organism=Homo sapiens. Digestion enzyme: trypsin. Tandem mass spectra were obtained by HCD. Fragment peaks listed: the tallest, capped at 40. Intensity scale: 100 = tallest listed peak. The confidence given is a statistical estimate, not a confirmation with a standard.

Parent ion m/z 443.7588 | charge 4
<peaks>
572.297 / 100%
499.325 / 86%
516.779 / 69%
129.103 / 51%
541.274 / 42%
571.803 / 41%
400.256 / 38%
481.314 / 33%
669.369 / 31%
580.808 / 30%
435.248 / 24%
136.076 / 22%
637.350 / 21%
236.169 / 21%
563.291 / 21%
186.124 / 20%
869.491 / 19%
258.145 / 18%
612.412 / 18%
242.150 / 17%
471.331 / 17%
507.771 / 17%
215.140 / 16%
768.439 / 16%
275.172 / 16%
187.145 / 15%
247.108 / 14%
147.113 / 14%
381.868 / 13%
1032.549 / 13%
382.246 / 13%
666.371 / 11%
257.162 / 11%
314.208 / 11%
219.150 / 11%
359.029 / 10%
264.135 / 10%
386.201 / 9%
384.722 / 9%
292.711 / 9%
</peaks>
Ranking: {"GKTLVIQYTVKHEQK": "99%"}
Chemical formula: C80H134N22O23
Error: +3.9 ppm
Share of listed intensity explained: 88%
Cleavages seen: 11 of 14
Organism: Homo sapiens
Neutral mass: 1771.006 Da
Interpreted peaks:
<peaks>
572.297 / 100% <y9-NH3^2+>
499.325 / 86% <b5>
516.779 / 69% <y8^2+>
129.103 / 51% <y1-H2O>
541.274 / 42% <y4>
571.803 / 41% <y9-H2O^2+>
400.256 / 38% <b4>
481.314 / 33% <b5-H2O>
669.369 / 31% <y5>
580.808 / 30% <y9^2+>
435.248 / 24% <y7^2+>
136.076 / 22% <imm(Y)>
637.350 / 21% <y10^2+>
236.169 / 21% <?>
563.291 / 21% <?>
186.124 / 20% <b2>
869.491 / 19% <y7>
258.145 / 18% <y2-NH3>
612.412 / 18% <b6>
242.150 / 17% <int. IQ>
471.331 / 17% <a5>
507.771 / 17% <y8-H2O^2+>
215.140 / 16% <int. TL>
768.439 / 16% <y6>
275.172 / 16% <y2>
187.145 / 15% <int. TL-CO>
247.108 / 14% <?>
147.113 / 14% <y1>
381.868 / 13% <?>
1032.549 / 13% <y8>
382.246 / 13% <b4-H2O>
666.371 / 11% <?>
257.162 / 11% <y2-H2O>
314.208 / 11% <int. TLV>
219.150 / 11% <?>
359.029 / 10% <?>
264.135 / 10% <?>
386.201 / 9% <y3-H2O>
384.722 / 9% <y6^2+>
292.711 / 9% <?>
</peaks>